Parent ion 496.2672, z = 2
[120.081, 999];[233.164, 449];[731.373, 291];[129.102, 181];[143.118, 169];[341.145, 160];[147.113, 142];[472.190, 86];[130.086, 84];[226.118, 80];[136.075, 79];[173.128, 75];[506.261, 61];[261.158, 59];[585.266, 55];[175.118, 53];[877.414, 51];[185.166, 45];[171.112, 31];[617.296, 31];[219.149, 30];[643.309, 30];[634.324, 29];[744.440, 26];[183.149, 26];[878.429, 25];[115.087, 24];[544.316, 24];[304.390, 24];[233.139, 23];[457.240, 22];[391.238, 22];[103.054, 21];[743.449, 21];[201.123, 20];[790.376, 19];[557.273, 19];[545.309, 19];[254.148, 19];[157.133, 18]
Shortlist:
1) IFPQDMLK (99%)
Mods: none; Calculated monoisotopic mass: 990.5208 Da; Intensity explained: 73%; Precursor neutral mass: 990.520 Da; Stretches of unproven order: M6-L7
Ion assignments:
[120.081, 999] <immonium F>;[233.164, 449] <a2>;[731.373, 291] <y6>;[129.102, 181] <y1-H2O>;[143.118, 169] <?>;[341.145, 160] <internal-PQD>;[147.113, 142] <y1>;[472.190, 86] <?>;[130.086, 84] <y1-NH3>;[226.118, 80] <internal-PQ>;[136.075, 79] <?>;[173.128, 75] <?>;[506.261, 61] <y4>;[261.158, 59] <b2>;[585.266, 55] <internal-PQDML>;[175.118, 53] <?>;[877.414, 51] <?>;[185.166, 45] <?>;[171.112, 31] <?>;[617.296, 31] <y5-NH3>;[219.149, 30] <?>;[643.309, 30] <?>;[634.324, 29] <y5>;[744.440, 26] <?>;[183.149, 26] <?>;[878.429, 25] <y7>;[115.087, 24] <?>;[544.316, 24] <?>;[304.390, 24] <?>;[233.139, 23] <?>;[457.240, 22] <?>;[391.238, 22] <y3>;[103.054, 21] <?>;[743.449, 21] <?>;[201.123, 20] <?>;[790.376, 19] <?>;[557.273, 19] <?>;[545.309, 19] <?>;[254.148, 19] <?>;[157.133, 18] <?>

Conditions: Species: Prorocentrum donghaiense. Metaproteomic comparison of field-collected cells of the bloom-forming marine dinoflagellate Prorocentrum donghaiense at non-bloom, mid-bloom and late-bloom stages, asking how high biomass growth is sustained under low CO2 and inorganic nutrients. The deposited runs appear to be high-pH fractions of peptide samples. The sample: material: cells (field phytoplankton); setting: coastal sea, dinoflagellate bloom area; extract: tryptic peptides, high-pH reversed-phase fraction. Digestion protease: trypsin. Fragmentation by HCD; spectra measured on Q Exactive HF.